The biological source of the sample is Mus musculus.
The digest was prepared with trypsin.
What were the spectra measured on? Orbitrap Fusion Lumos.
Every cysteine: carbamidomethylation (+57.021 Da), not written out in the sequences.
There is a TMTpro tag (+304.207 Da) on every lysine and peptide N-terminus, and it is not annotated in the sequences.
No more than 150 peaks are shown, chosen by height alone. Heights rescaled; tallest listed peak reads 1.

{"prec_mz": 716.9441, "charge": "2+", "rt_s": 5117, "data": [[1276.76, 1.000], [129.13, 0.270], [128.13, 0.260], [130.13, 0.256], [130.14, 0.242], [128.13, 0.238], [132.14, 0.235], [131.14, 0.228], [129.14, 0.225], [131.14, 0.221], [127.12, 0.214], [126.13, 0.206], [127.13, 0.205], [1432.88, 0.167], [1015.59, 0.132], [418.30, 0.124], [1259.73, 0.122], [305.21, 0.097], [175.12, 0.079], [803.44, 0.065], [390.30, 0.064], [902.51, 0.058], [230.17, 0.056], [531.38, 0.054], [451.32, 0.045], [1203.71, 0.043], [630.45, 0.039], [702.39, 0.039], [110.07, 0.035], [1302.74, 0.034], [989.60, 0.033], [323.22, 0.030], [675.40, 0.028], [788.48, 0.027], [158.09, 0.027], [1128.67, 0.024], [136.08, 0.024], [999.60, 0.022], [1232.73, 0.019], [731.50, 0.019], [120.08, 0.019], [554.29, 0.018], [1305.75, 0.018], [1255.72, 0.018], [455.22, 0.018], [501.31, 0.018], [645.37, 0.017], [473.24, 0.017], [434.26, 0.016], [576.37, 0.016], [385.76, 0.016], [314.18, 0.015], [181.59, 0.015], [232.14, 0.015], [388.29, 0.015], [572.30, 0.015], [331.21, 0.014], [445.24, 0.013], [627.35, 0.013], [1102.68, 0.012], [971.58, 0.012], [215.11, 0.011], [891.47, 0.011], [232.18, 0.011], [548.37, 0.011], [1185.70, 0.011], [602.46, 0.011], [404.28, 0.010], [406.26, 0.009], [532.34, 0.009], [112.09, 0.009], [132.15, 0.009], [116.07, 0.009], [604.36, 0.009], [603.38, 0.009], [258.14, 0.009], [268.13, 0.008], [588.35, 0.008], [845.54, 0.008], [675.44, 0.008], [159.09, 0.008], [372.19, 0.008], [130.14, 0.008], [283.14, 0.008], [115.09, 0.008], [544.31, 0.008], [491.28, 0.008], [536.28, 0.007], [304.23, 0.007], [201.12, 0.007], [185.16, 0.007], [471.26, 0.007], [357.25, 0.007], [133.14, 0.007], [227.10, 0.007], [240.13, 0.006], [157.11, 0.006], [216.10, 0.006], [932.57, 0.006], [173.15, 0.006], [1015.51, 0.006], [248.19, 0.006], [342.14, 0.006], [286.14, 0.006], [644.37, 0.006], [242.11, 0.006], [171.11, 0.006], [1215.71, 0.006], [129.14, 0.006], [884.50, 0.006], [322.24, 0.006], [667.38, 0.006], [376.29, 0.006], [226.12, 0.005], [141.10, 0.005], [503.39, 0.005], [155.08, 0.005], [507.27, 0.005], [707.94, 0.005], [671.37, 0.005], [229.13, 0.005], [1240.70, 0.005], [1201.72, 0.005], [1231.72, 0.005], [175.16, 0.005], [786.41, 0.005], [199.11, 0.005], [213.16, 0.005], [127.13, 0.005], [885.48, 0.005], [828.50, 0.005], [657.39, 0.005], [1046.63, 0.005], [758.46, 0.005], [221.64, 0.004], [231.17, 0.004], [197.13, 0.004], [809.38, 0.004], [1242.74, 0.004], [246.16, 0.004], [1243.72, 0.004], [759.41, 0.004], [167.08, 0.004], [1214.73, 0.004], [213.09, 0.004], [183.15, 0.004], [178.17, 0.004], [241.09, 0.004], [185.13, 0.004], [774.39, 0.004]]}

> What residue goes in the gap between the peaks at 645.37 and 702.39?
Gap 57.02: glycine (G), residue mass 57.02.

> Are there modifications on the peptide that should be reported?
The answer is no.

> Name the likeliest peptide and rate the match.
1. ILVTGGSGLVGR [firm]

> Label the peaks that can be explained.
tag reporter at 129.13, tag reporter at 128.13, tag reporter at 130.13, tag reporter at 130.14, tag reporter at 128.13, tag reporter at 132.14, tag reporter at 131.14, tag reporter at 129.14, tag reporter at 131.14, tag reporter at 127.12, tag reporter at 126.13, tag reporter at 127.13, precursor at 1432.88, y11 at 1015.59, b1 at 418.30, tag ion at 305.21, y1 at 175.12, y9 at 803.44, a1 at 390.30, y10 at 902.51, b2 at 531.38, b3 at 630.45, y8 at 702.39, b8 at 989.60, y1-NH3 at 158.09, b4 at 731.50, y5 at 501.31, y7 at 645.37, y3-NH3 at 314.18, y2 at 232.14, y3 at 331.21, b9 at 1102.68, b8-H2O at 971.58, y2-NH3 at 215.11, a3 at 602.46, immonium R-NH3 at 112.09, tag reporter at 132.15, int. VTG at 258.14, y6 at 588.35, b6 at 845.54, tag reporter at 130.14, tag reporter at 133.14, int. VTG-H2O at 240.13, y1-H2O at 157.11, int. TGG at 216.10, b7 at 932.57, tag reporter at 129.14, y10-H2O at 884.50, a2 at 503.39, precursor-H2O^2 at 707.94, y9-NH3 at 786.41, tag reporter at 127.13, y10-NH3 at 885.48